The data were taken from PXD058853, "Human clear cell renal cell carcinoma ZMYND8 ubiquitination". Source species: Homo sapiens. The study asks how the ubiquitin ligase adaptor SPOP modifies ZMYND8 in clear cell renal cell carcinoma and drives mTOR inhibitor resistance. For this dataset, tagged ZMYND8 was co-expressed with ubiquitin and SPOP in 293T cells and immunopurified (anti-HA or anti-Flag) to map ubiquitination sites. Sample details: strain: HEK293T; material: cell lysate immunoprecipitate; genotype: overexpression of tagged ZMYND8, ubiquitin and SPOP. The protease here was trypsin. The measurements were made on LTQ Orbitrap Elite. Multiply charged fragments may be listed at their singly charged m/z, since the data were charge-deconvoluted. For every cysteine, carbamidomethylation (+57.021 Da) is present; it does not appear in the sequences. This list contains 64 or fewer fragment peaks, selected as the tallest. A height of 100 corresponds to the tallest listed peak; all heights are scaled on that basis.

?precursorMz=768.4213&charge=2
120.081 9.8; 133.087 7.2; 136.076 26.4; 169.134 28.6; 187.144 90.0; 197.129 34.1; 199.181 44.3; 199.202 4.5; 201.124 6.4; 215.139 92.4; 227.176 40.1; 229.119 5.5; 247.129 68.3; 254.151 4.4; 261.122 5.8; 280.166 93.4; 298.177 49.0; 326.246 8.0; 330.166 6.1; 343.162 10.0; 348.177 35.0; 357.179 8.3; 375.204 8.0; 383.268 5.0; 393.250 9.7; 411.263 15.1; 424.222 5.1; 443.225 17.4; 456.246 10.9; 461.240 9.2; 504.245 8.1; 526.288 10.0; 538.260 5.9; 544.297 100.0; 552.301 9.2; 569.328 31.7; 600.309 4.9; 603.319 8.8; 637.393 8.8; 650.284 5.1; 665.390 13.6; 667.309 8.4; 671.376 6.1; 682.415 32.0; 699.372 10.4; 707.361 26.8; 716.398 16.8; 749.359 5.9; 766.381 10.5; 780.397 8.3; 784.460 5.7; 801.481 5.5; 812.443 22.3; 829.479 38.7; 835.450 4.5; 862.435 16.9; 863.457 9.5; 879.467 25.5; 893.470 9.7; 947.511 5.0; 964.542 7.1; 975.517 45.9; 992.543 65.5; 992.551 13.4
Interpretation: SIQNVSHLILHM(ox)K
Assignment confidence: 0.90
PTMs: oxidation on M12; Elemental formula: C67H114N20O19S; Mass error: -0.6 ppm; Share of listed intensity explained: 19%; Backbone bonds with an ion: 5 of 12; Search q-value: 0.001; Precursor neutral mass: 1534.828 Da; Order not shown by the fragments: S1-I2, Q3-N4, V5-H7, L10-K13
Labelled peaks: b2 (201.124) | b4 (443.225) | y4 (544.297) | y12-NH3^2+ (716.398) | b7-NH3 (749.359) | b7 (766.381) | b8-NH3 (862.435) | b8 (879.467) | b9-NH3 (975.517) | b9 (992.551)